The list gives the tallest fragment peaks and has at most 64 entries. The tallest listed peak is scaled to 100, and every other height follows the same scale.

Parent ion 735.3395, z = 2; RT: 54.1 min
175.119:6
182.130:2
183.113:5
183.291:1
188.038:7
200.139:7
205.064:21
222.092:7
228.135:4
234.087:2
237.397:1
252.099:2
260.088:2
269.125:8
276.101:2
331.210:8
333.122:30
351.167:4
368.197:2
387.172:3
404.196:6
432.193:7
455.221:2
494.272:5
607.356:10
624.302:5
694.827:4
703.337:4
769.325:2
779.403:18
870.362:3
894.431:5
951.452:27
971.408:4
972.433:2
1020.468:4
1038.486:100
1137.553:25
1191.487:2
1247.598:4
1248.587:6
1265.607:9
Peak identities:
175.119  y1+
331.210  y3+
494.272  y4+
607.356  y5+
779.403  y7+
894.431  y8+
951.452  y9+
1038.486  y10+
1137.553  y11+
1265.607  y12+
205.064  b2+
333.122  b3+
432.193  b4+
1020.468  y10-H2O+
1247.598  y12-H2O+
1248.587  y12-NH3+
624.302  y12-H2O++
269.125  b3-CH4SO+
404.196  a4+
703.337  precursor-CH4SO++
200.139  internal QV-CO
228.135  internal QV
260.088  internal SGD
276.101  internal M[+15.9949]Q
Ranked matches:
* GM[+15.9949]QVSGDGDLYGVR (0.99)
Modified residues: oxidation on M2; Elemental formula: C60H96N18O23S; Theoretical neutral mass: 1468.6616 Da; Mass error: +1.9 ppm; Explained intensity: 86%; Bonds covered: 10 of 13; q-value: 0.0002; Source protein: Long-chain-fatty-acid--CoA ligase (RvY_04290-1, A0A1D1UXZ7); Protein's organism: Ramazzottius varieornatus; Order taken from the database: G1-M2, G8-D9, G12-V13

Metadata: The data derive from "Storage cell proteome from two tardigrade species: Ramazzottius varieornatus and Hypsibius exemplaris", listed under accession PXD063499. Species listed for the study: Ramazzottius varieornatus and Hypsibius exemplaris. The sample: material: storage cells; treatment: starved 48 h. The enzyme used for digestion was trypsin. The peptide ions were fragmented by HCD; the mass spectrometer was Orbitrap Exploris 480.